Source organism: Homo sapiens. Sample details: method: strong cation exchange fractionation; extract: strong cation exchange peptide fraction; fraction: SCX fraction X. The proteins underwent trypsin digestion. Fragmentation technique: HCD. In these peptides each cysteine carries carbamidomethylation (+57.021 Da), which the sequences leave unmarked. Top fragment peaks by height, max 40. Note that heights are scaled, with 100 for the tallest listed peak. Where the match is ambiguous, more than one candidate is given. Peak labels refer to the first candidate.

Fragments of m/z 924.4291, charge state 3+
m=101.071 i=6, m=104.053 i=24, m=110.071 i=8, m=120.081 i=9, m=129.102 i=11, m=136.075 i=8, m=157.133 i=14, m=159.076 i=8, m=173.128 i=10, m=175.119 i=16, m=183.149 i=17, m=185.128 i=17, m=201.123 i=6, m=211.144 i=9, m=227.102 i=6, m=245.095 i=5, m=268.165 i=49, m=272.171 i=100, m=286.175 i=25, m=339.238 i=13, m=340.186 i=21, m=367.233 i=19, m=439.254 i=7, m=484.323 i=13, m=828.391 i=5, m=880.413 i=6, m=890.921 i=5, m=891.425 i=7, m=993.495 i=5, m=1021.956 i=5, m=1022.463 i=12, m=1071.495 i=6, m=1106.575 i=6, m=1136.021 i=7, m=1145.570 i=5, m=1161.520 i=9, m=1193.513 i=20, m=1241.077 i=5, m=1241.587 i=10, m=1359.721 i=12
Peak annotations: immonium Q (101.071) | immonium M (104.053) | immonium H (110.071) | b2 (159.076) | y1 (175.119) | y4 (484.323) | y15^2 (890.921) | y15^2 13C (891.425) | y17^2 (1021.956) | y17^2 13C (1022.463) | y18^2 (1071.495) | y19^2 (1136.021) | y21^2 (1241.077) | y21^2 13C (1241.587)
Matches:
  SAMPIEVMMNETAQQNMENHPVIR picked at isotope +1	90%
Modified residues: none
Theoretical neutral mass: 2769.2707 Da
Protein match: Cleavage stimulation factor subunit 1 (CSTF1, Q05048)
Order not shown by the fragments: S1-A2, P4-I5, N10-H20, P21-I23